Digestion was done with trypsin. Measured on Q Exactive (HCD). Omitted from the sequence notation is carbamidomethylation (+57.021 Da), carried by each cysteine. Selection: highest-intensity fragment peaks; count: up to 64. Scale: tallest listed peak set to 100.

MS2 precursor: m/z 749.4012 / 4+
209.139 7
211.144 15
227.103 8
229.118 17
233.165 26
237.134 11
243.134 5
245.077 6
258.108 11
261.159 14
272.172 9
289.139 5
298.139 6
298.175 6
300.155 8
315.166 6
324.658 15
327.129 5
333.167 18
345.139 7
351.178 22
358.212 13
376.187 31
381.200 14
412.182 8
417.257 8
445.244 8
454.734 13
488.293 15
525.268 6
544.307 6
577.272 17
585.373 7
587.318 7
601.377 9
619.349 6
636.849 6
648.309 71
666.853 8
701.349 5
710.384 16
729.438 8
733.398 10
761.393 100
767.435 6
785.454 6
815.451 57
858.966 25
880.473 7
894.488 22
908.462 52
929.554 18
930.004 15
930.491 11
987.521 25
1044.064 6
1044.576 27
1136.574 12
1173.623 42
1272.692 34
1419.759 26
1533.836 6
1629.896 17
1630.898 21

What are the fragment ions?
417.257 -> y_3 | 488.293 -> y_4 | 601.377 -> y_5 | 729.438 -> y_6 | 929.554 -> y_8 | 1044.576 -> y_9 | 1173.623 -> y_10 | 587.318 -> y_10^2 | 1272.692 -> y_11 | 636.849 -> y_11^2 | 1419.759 -> y_12 | 710.384 -> y_12^2 | 1629.896 -> y_14 | 815.451 -> y_14^2 | 858.966 -> y_15^2 | 894.488 -> y_16^2 | 930.004 -> y_17^2 | 987.521 -> y_18^2 | 1044.064 -> y_19^2 | 237.134 -> b_2 | 351.178 -> b_3 | 577.272 -> b_5 | 289.139 -> b_5^2 | 648.309 -> b_6 | 324.658 -> b_6^2 | 761.393 -> b_7 | 381.200 -> b_7^2 | 908.462 -> b_8 | 454.734 -> b_8^2 | 1136.574 -> b_10 | 333.167 -> b_3-H2O | 209.139 -> a_2 | 733.398 -> a_7 | 880.473 -> a_8 | 211.144 -> PL internal | 227.103 -> PQ(deam) internal | 229.118 -> ID internal | 233.165 -> IF-CO internal | 245.077 -> ED internal | 258.108 -> DAA internal | 261.159 -> IF internal | 298.139 -> PQ(deam)A internal | 298.175 -> SPL internal | 300.155 -> IDA internal | 345.139 -> DAAS internal | 358.212 -> PLF internal | 376.187 -> FID internal | 412.182 -> NPQ(deam)A internal | 445.244 -> SPLF internal | 701.349 -> PLFVED internal | 1630.898 -> y_14 isotope

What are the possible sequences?
HVNPQ(deam)AIFIDAASPLFVEDISQIANKR (confidence 0.95)

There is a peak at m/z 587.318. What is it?
That's y_10^2 at m/z 587.318, in other words the last 10 residues (EDISQIANKR), charge 2+.

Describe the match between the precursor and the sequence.
Against the calculated m/z of 749.3975, the error is +4.9 ppm.

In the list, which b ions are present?
b2, b3, b5, b6, b7, b8 and b10.